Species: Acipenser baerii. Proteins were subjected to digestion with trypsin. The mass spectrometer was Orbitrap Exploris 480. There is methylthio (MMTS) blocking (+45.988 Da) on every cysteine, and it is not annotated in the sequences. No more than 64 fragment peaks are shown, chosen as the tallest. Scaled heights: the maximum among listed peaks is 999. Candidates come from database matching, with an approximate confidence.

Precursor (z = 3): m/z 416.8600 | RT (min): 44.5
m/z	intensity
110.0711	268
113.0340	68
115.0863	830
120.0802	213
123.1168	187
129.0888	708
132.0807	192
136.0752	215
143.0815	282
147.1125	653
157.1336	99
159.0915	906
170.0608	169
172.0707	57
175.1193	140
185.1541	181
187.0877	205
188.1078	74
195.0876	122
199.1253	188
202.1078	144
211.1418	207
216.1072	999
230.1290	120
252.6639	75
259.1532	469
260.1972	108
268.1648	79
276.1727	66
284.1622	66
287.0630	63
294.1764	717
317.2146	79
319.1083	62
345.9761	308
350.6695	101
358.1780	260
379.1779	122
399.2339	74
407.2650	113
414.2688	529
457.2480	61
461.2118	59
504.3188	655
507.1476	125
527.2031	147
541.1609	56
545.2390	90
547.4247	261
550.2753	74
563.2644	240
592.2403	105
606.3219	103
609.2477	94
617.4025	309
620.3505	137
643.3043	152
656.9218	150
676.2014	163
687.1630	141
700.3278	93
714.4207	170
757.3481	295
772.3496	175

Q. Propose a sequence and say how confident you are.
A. AAWYGHCPGLK, 99%

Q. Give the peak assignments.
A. 110.0711 (Imm-H), 115.0863 (a2), 136.0752 (Imm-Y), 143.0815 (b2), 147.1125 (y1), 159.0915 (Imm-W), 199.1253 (y4-NH3++), 260.1972 (y2), 268.1648 (internal PGL), 317.2146 (y3), 350.6695 (y6++), 379.1779 (y7++), 414.2688 (y4), 507.1476 (internal YGHC), 545.2390 (y9-NH3++), 563.2644 (y5), 700.3278 (y6), 757.3481 (y7)